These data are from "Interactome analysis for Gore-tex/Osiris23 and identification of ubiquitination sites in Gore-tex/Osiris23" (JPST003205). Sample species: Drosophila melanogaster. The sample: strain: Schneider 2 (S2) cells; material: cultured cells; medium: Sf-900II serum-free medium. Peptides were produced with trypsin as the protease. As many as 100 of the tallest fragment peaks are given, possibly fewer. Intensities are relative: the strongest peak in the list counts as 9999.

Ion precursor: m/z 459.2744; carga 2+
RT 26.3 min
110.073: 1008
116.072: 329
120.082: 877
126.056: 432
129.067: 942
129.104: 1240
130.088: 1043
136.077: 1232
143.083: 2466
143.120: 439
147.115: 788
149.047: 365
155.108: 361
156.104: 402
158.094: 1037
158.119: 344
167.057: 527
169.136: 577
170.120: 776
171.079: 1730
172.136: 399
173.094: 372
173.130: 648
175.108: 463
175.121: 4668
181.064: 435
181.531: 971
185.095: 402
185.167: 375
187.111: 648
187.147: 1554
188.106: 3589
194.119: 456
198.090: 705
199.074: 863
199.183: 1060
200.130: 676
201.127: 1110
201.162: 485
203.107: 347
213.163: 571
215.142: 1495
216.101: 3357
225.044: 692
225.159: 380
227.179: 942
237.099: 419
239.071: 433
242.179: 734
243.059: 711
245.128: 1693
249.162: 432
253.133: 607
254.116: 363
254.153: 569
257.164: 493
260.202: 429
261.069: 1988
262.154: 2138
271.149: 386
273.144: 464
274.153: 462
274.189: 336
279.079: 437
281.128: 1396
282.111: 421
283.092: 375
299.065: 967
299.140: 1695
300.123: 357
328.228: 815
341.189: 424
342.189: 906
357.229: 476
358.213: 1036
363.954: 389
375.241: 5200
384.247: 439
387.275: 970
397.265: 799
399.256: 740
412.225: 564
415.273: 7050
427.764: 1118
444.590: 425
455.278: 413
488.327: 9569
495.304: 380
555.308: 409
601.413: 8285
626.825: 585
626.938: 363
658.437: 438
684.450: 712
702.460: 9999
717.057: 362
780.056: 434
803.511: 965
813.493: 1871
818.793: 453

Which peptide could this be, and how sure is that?
NTTLIISR (confident)

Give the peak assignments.
- y1-NH3, 158.094
- int. IS-CO, 173.130
- y1, 175.121
- int. TT-H2O, 185.095
- int. TL-CO, 187.147
- a2, 188.106
- b2-H2O, 198.090
- b2-NH3, 199.074
- int. LI-CO, 199.183
- int. IS, 201.127
- int. TT, 203.107
- int. TL, 215.142
- b2, 216.101
- int. LI, 227.179
- y2-NH3, 245.128
- y2, 262.154
- b3-H2O, 299.140
- b3-NH3, 300.123
- int. TLI, 328.228
- y3-H2O, 357.229
- y3-NH3, 358.213
- y3, 375.241
- b4-H2O, 412.225
- y4, 488.327
- y5, 601.413
- y6-H2O, 684.450
- y6, 702.460
- y7, 803.511

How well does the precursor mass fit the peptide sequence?
Calculated m/z 459.2744 implies an error of +0.1 ppm.